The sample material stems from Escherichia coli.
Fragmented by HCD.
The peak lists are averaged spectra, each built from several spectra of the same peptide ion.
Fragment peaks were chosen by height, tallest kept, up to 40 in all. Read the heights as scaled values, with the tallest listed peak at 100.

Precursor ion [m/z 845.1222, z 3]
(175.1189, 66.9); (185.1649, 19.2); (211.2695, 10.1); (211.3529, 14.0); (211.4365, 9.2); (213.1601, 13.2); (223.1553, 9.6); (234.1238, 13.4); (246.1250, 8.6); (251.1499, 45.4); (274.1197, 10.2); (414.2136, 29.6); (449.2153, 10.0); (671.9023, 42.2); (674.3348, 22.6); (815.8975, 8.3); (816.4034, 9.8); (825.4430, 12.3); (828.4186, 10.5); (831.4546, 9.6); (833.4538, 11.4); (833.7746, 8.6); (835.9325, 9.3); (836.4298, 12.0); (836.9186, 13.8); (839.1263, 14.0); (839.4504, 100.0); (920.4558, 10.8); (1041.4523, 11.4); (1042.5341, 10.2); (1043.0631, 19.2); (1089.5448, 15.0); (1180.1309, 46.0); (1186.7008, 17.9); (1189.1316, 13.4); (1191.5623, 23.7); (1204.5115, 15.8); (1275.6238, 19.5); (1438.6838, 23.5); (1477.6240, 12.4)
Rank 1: RYEGEIIQSDRPGENILLFKR
Est. probability: 0.90
Runners-up: nothing close
PTMs: none | Molecular formula: C112H181N33O34 | Explained intensity: 53% | Bond coverage: 7 of 20 | Residues whose order the peaks leave open: Y2-E3, G4-D10, P12-E14, N15-L18, F19-K20
Marked peaks:
(175.1189, 66.9) (y1); (185.1649, 19.2) (?); (211.2695, 10.1) (?); (211.3529, 14.0) (?); (211.4365, 9.2) (?); (213.1601, 13.2) (?); (223.1553, 9.6) (?); (234.1238, 13.4) (?); (246.1250, 8.6) (?); (251.1499, 45.4) (?); (274.1197, 10.2) (?); (414.2136, 29.6) (?); (449.2153, 10.0) (b3); (671.9023, 42.2) (y11 2+); (674.3348, 22.6) (b11 2+); (815.8975, 8.3) (b14 2+); (816.4034, 9.8) (b14 2+ 13C); (825.4430, 12.3) (?); (828.4186, 10.5) (?); (831.4546, 9.6) (?); (833.4538, 11.4) (?); (833.7746, 8.6) (?); (835.9325, 9.3) (?); (836.4298, 12.0) (?); (836.9186, 13.8) (?); (839.1263, 14.0) (precursor-H2O 3+); (839.4504, 100.0) (precursor-NH3 3+); (920.4558, 10.8) (b16-H2O 2+); (1041.4523, 11.4) (?); (1042.5341, 10.2) (b18 2+); (1043.0631, 19.2) (y18 2+); (1089.5448, 15.0) (?); (1180.1309, 46.0) (b20 2+); (1186.7008, 17.9) (y10); (1189.1316, 13.4) (y20 2+); (1191.5623, 23.7) (b10); (1204.5115, 15.8) (?); (1275.6238, 19.5) (?); (1438.6838, 23.5) (?); (1477.6240, 12.4) (?)